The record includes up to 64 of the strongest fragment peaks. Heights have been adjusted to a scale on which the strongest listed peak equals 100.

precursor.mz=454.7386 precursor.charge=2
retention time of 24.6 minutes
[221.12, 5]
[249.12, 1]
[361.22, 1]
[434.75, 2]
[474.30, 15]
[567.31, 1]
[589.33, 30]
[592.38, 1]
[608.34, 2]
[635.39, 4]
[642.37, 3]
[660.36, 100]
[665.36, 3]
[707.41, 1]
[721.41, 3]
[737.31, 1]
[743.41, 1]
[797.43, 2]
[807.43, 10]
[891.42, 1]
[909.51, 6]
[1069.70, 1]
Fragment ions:
ion	m/z
a2	221.12
b2	249.12
y3	361.22
y4	474.30
y5	589.33
y6	660.36
y7	807.43
Sequences that fit: {"TFADLVSR": "99%"}
Modifications: none; Theoretical neutral mass: 907.4763 Da; Precursor mass error: -15.0 ppm; Matched intensity: 83%; Bonds covered: 5 of 7; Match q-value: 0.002; From protein: Alkaline phosphatase (PDIGIT_LOCUS8056, A0A9W4UF01); Residues: 471-478; Species: Periconia digitata; Peptide ends: one end was not made by the enzyme; Stretches of unproven order: V6-R8

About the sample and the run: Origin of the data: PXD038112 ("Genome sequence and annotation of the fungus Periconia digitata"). The sample originates from Periconia digitata. The sample: strain: Y3 (CNCM I-4278); material: mycelium. Peptides were produced with trypsin as the protease. Spectrometer: timsTOF Pro.